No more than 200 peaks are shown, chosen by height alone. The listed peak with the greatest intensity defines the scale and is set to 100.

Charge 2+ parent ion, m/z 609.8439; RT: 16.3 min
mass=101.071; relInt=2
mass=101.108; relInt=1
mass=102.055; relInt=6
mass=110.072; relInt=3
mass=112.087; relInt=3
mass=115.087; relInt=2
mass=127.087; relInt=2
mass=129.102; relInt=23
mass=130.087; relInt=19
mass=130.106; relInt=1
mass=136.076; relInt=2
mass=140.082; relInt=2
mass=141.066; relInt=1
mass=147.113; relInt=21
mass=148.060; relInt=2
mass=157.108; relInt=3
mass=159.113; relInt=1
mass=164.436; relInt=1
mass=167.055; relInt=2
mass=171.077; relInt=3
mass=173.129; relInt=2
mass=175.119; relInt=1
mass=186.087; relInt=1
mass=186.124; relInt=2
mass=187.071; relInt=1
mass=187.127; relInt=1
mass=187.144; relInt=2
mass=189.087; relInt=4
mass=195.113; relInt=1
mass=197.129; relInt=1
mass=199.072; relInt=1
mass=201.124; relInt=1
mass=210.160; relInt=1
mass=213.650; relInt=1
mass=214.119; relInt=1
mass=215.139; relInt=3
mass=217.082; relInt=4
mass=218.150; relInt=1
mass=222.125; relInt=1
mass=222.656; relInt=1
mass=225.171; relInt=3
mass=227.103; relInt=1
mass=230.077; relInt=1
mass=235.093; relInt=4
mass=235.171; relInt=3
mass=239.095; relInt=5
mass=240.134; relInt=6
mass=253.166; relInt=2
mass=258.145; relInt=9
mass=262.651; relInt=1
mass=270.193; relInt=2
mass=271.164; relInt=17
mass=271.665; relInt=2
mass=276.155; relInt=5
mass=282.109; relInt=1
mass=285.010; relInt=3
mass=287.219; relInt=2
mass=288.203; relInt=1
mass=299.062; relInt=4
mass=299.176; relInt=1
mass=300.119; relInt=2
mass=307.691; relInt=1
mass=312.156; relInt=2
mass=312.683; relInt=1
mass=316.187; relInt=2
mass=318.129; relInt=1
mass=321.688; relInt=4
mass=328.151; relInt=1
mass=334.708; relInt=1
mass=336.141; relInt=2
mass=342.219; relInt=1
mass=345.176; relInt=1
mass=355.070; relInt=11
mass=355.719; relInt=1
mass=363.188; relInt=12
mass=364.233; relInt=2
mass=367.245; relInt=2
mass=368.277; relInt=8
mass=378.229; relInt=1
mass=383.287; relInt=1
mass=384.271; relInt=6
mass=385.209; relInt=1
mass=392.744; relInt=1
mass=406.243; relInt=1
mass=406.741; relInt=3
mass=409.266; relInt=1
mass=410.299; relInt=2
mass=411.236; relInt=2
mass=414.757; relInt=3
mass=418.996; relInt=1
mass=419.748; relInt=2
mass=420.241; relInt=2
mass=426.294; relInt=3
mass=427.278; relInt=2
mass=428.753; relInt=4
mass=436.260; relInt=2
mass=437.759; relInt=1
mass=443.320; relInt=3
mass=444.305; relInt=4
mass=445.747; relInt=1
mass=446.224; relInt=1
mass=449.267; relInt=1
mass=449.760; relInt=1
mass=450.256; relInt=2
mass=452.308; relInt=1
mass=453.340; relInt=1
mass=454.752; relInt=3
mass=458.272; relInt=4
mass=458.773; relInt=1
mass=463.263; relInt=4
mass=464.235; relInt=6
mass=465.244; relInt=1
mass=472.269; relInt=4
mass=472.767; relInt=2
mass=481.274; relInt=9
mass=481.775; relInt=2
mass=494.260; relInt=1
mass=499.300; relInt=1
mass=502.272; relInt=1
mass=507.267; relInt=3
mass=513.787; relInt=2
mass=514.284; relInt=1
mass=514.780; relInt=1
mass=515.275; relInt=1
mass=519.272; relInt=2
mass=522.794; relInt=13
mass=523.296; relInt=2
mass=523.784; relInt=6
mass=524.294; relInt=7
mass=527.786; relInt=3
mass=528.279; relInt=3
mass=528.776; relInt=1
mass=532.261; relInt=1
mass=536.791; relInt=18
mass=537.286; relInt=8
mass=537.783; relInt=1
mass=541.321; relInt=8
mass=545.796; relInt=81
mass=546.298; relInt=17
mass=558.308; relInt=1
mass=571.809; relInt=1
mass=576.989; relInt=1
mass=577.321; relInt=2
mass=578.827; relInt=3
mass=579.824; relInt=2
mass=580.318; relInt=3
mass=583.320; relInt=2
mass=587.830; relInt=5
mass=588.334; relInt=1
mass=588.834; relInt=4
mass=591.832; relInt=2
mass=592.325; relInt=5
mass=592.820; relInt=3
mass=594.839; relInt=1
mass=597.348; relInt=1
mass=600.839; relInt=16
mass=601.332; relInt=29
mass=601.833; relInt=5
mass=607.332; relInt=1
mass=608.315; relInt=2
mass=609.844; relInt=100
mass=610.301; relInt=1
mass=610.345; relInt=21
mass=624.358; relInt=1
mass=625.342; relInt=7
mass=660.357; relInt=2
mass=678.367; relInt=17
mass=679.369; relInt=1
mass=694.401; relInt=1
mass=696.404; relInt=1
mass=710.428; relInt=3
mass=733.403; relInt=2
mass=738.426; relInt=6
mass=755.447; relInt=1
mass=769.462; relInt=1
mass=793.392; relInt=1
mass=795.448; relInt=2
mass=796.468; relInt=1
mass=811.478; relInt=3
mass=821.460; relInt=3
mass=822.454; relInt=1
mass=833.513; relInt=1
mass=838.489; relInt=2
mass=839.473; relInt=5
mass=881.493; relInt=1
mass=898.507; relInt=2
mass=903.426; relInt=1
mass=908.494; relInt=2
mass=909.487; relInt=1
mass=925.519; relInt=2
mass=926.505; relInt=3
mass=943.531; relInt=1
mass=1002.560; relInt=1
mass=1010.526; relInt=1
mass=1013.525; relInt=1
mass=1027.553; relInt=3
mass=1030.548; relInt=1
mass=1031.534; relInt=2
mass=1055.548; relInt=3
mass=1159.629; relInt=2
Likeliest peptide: RLRDTLTSEK
P(correct): 0.99
Other contenders: none
PTMs: none | Chemical formula: C50H91N17O18 | Error: +0.4 ppm | Backbone bonds with an ion: 8 of 9 | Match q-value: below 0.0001 | From protein: Calcyclin-binding protein (Cacybp, Q9CXW3) | Location: 26-35 | Species: Mus musculus
Ion assignments: K immonium (101.108); E immonium (102.055); R-NH3 immonium (112.087); y1-H2O (129.102); y1-NH3 (130.087); y1-H2O isotope (130.106); y1 (147.113); int. TS-H2O (171.077); int. TL-CO (187.144); int. TS (189.087); int. TL-H2O (197.129); int. DT-H2O (199.072); int. TL (215.139); int. DT (217.082); b2-NH3 (253.166); y2-H2O (258.145); b2 (270.193); y2 (276.155); int. TSE-H2O (300.119); b5-H2O++ (312.683); int. TLT (316.187); int. TSE (318.129); b5++ (321.688); y3-H2O (345.176); y3 (363.188); b6++ (378.229); b3-NH3 (409.266); b7-H2O++ (419.748); b7-NH3++ (420.241); b3 (426.294); b7++ (428.753); y4-H2O (446.224); b8-H2O++ (463.263); y4 (464.235); b8++ (472.269); b8++ isotope (472.767); y9-H2O++ (522.794); y9-H2O++ isotope (523.296); b4-NH3 (524.294); b9-H2O++ (527.786); b9-NH3++ (528.279); b9-NH3++ isotope (528.776); b9++ (536.791); b4 (541.321); y5 (577.321); precursor-H2O++ (600.839); precursor-NH3++ (601.332); precursor-NH3++ isotope (601.833); precursor++ (609.844); precursor++ isotope (610.345); b5-H2O (624.358); b5-NH3 (625.342); y6-H2O (660.357); y6 (678.367); y6 isotope (679.369); b6-NH3 (738.426); b6 (755.447); y7 (793.392); b7-H2O (838.489); b7-NH3 (839.473); b8-H2O (925.519); b8-NH3 (926.505); b8 (943.531); b9-NH3 (1055.548)

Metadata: Sample organism: Mus musculus. Recorded for this sample: fraction: SAX fraction pH 11. Cleavage enzyme: trypsin. The experiment used HCD for fragmentation.